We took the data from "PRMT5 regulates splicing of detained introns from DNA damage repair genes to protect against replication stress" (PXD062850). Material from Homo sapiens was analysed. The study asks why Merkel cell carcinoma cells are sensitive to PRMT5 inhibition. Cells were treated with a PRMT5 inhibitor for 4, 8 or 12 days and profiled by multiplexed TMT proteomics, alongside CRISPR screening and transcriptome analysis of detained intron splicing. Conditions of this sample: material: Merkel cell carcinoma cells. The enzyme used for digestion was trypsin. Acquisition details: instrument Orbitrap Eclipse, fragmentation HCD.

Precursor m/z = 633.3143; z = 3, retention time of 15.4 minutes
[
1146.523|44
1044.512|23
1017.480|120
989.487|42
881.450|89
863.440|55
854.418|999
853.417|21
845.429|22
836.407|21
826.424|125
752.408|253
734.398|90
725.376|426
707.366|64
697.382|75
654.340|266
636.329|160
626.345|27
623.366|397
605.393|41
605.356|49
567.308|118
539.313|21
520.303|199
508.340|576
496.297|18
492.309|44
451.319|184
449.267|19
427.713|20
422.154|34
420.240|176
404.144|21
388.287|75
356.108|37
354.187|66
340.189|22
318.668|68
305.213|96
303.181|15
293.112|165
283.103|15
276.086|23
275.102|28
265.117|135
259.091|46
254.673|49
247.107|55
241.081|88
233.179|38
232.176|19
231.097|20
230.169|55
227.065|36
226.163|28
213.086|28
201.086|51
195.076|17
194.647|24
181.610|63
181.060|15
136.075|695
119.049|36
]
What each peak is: 854.418 b5+; 136.075 Y immonium; 508.340 y2+; 725.376 b4+; 623.366 y3+; 654.340 b3+; 752.408 y4+; 451.319 y1+; 420.240 b1+; 293.112 internal EY; 636.329 b3-H2O+; 265.117 internal EY-CO; 826.424 a5+; 1017.480 b6+; 567.308 b2+; 305.213 whole tag; 734.398 y4-H2O+; 881.450 y5+; 241.081 internal EE-H2O; 697.382 a4+; 707.366 b4-H2O+; 863.440 y5-H2O+; 201.086 internal AE; 254.673 y2++; 605.356 y3-H2O+; 259.091 internal EE; 1146.523 b7+; 989.487 a6+; 422.154 internal EYE; 275.102 internal EY-H2O; 226.163 y1++; 626.345 a3+; 1044.512 y6+; 539.313 a2+; 836.407 b5-H2O+; 404.144 internal EYE-H2O; 231.097 internal EE-CO; 303.181 y3-H2O++
Top candidate: [+304.2071]-DFSAEYEEDGK[+304.2071]
P(correct): 99%
Modifications: a TMTpro tag on the N-terminus and a TMTpro tag on K11
Formula: C71[13C]14H126N14[15N]4O30
Monoisotopic mass: 1896.9238 Da
Mass error: -1.5 ppm
Cleavages seen: 10 of 10
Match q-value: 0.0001
Protein: Apolipoprotein B-100 (APOB, P04114)
Location: 3953-3963
Precursor neutral mass: 1896.921 Da
Order not fixed by the main ion series: none